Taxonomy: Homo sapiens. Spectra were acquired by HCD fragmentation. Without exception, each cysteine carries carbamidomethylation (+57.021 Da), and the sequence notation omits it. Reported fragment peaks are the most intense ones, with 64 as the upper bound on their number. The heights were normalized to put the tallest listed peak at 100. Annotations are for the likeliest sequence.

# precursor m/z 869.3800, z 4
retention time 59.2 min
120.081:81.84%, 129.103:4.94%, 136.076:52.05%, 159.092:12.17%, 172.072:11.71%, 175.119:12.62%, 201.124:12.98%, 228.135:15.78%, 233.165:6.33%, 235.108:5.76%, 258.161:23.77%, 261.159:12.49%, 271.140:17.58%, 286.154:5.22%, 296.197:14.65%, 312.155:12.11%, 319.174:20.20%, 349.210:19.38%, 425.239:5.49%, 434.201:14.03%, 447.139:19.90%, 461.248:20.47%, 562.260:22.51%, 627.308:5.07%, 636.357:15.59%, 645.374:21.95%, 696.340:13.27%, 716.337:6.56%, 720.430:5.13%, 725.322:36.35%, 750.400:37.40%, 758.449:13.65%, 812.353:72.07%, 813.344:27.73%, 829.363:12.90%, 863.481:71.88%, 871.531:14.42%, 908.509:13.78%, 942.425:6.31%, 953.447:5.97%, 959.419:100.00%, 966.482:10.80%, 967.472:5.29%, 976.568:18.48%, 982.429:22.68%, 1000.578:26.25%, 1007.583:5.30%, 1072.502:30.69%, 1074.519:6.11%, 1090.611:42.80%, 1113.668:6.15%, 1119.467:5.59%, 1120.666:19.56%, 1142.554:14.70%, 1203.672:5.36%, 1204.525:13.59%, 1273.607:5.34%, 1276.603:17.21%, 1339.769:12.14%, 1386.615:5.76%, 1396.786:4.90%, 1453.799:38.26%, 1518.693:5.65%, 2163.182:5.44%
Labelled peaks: 175.12 is y1 +R | 319.17 is y3 +SG | 434.20 is y4 +D | 562.26 is y5 +Q | 725.32 is y6 +Y | 812.35 is y7 +S | 959.42 is y8 +F | 1072.50 is y9 +L | 1276.60 is y11 +GF | 172.07 is b2 +NG | 271.14 is b3 +V | 1518.69 is b14 | 1119.47 is b21-H2O²⁺ | 201.12 is internal TV | 233.17 is internal FL-CO | 235.11 is internal YA | 261.16 is internal FL | 447.14 is internal TDDD | 120.08 is imm(F) | 136.08 is imm(Y)
First choice: NGVDFEGTFHVN[Deamidated]TVTDDDYAGFLFSYQDSGR 0.75; or NGVDFEGTFHVNTVTDDDYAGFLFSYQDSGR selected as M+1 0.05; or N[Deamidated]GVDFEGTFHVNTVTDDDYAGFLFSYQDSGR 0.05
Species: Homo sapiens
Precursor neutral mass: 3473.491 Da